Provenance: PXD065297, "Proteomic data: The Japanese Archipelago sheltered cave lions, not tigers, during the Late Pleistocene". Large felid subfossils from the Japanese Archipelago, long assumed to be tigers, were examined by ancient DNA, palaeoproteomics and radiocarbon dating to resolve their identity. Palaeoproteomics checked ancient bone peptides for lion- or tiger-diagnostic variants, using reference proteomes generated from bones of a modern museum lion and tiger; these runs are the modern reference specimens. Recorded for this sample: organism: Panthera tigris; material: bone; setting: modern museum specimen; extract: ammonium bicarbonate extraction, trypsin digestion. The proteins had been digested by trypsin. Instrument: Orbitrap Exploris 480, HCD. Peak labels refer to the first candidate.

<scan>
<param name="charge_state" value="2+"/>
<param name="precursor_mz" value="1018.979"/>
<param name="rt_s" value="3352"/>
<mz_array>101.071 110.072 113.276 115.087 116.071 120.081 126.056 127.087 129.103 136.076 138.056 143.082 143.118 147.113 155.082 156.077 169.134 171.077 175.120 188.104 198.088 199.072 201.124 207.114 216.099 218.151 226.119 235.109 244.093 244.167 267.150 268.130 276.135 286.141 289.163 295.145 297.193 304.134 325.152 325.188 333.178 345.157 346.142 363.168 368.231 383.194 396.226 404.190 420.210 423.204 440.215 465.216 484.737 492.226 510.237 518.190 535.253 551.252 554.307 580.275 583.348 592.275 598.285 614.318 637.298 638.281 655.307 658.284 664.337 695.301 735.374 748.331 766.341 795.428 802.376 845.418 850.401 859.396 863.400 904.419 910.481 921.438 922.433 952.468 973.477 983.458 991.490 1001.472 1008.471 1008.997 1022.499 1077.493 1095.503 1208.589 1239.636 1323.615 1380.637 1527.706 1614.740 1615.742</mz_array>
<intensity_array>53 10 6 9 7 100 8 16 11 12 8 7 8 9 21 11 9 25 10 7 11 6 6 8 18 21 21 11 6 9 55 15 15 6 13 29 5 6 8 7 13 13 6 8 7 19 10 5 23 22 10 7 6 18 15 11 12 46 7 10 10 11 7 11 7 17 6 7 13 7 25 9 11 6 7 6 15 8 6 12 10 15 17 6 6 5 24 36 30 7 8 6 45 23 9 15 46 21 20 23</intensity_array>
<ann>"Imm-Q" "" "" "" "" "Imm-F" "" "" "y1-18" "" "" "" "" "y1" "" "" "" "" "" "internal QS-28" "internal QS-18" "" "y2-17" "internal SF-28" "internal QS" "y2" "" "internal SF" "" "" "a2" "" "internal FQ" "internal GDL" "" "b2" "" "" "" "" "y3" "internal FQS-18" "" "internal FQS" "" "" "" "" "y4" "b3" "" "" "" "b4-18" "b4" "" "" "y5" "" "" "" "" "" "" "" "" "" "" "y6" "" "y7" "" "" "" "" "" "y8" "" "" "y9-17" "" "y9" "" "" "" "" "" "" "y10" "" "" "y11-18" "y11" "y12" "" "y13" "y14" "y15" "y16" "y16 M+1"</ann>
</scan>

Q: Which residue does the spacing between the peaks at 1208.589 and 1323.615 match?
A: The gap equals 115.026 and corresponds to aspartate (D), which has a residue mass of 115.027.

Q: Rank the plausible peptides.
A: FFQSFGDLSSADAIMSN(+0.98)AK (highly likely)